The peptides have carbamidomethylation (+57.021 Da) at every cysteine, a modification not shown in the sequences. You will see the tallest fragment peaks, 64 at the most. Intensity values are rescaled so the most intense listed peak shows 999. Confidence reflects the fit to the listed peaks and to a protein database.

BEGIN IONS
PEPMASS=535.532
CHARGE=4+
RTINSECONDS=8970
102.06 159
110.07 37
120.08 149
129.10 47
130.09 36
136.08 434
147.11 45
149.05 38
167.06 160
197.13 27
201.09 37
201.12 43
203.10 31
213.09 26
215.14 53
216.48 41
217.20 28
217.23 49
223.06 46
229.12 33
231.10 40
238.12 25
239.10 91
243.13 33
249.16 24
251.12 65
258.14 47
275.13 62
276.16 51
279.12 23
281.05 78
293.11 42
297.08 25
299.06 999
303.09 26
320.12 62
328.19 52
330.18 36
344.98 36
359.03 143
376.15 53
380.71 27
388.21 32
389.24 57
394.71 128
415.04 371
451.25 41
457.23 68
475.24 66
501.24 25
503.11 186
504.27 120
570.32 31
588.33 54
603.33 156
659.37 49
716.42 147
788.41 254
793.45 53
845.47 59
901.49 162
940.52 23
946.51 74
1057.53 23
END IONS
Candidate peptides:
- HHISIAEIYETELVDIEK, 99%
Modified residues: none
Molecular formula: C96H151N23O32
Bonds covered: 15 of 17
Protein match: Alpha-soluble NSF attachment protein (NAPA, P54920)
Protein positions: 123-140
Ions assigned:
* 147.11 = y1+
* 276.16 = y2+
* 389.24 = y3+
* 504.27 = y4+
* 603.33 = y5+
* 716.42 = y6+
* 845.47 = y7+
* 946.51 = y8+
* 275.13 = b2+
* 388.21 = b3+
* 475.24 = b4+
* 238.12 = b4++
* 588.33 = b5+
* 659.37 = b6+
* 330.18 = b6++
* 788.41 = b7+
* 394.71 = b7++
* 901.49 = b8+
* 451.25 = b8++
* 129.10 = y1-H2O+
* 130.09 = y1-NH3+
* 258.14 = y2-H2O+
* 1057.53 = y9-H2O+
* 457.23 = b4-H2O+
* 229.12 = b4-H2O++
* 570.32 = b5-H2O+
* 201.09 = int AE
* 201.12 = int IS
* 203.10 = int ET-CO
* 213.09 = int ET-H2O
* 215.14 = int EI-CO
* 231.10 = int ET
* 243.13 = int EI
* 293.11 = int YE
* 328.19 = int LVD
* 102.06 = immonium E
* 110.07 = immonium H
* 136.08 = immonium Y

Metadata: The sample was sourced from Homo sapiens. Recorded for this sample: material: brain tissue; clinical group: idiopathic Parkinson's disease. Protease used: trypsin. Mass spectrometer: Q Exactive HF. Fragmentation method: HCD.